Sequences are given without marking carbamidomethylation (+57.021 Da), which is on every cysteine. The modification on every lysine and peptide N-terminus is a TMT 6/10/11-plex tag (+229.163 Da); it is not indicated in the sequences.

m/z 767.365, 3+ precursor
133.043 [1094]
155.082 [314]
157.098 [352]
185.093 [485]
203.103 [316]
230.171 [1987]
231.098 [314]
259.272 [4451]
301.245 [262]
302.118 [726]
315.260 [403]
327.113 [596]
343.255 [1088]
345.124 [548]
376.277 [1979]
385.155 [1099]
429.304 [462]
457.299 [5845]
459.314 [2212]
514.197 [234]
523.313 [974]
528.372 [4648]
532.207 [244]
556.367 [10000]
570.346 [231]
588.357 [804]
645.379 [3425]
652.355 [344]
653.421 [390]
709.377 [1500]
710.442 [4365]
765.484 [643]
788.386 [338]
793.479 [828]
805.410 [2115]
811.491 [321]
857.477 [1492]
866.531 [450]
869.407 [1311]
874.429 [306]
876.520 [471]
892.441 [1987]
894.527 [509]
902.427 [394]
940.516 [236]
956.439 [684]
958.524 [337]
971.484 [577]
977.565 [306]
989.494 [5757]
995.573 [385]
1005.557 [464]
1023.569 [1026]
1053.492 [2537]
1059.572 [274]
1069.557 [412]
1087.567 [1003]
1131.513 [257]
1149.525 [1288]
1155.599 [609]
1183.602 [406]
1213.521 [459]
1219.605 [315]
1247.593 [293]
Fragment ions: [(376.28, "y_1 +K"), (523.31, "y_2 +M[Oxidation]"), (652.36, "y_3 +E"), (709.38, "y_4 +G"), (869.41, "y_5 +C"), (956.44, "y_6 +S"), (1053.49, "y_7 +P"), (1213.52, "y_8 +C"), (343.26, "b_1 +L"), (457.30, "b_2 +N"), (556.37, "b_3 +V"), (653.42, "b_4 +P"), (710.44, "b_5 +G"), (857.48, "b_6 +M[Oxidation]"), (958.52, "b_7 +T"), (1087.57, "b_8 +E"), (1247.59, "b_9 +C"), (459.31, "y_2-CH4SO"), (588.36, "y_3-CH4SO"), (645.38, "y_4-CH4SO"), (805.41, "y_5-CH4SO"), (892.44, "y_6-CH4SO"), (989.49, "y_7-CH4SO"), (1149.53, "y_8-CH4SO"), (793.48, "b_6-CH4SO"), (894.53, "b_7-CH4SO"), (940.52, "b_7-H2O"), (1023.57, "b_8-CH4SO"), (1069.56, "b_8-H2O"), (1183.60, "b_9-CH4SO"), (315.26, "a_1"), (429.30, "a_2"), (528.37, "a_3"), (1059.57, "a_8"), (1219.61, "a_9"), (155.08, "int PG"), (157.10, "int PS-CO"), (185.09, "int PS"), (203.10, "int TE-CO"), (231.10, "int TE"), (302.12, "int PGM[Oxidation]"), (327.11, "int CPS-H2O"), (345.12, "int CPS"), (532.21, "int PGM[Oxidation]TE"), (133.04, "immonium C(cam)"), (230.17, "tag ion")]
Match: LNVPGM[Oxidation]TECPSCGEM[Oxidation]K
Confidence: 0.99
PTMs: oxidation on M6 and oxidation on M15; Elemental formula: C88[13C]8H160N22[15N]2O32S4; Monoisotopic mass: 2299.0722 Da; Bond coverage: 15 of 15; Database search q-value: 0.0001; Protein match: Large ribosomal subunit protein bL32 (rpmF, O34687); Taxon: Bacillus subtilis; Order taken from the database: none

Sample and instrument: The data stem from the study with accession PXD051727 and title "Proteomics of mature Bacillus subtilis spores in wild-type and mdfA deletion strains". The sample comes from Bacillus subtilis PY79. Conditions of this sample: strain: PY79; material: mature spores; extract: high pH reversed-phase peptide fraction; fraction: 3. Digest: trypsin. The spectra were recorded on Orbitrap Fusion.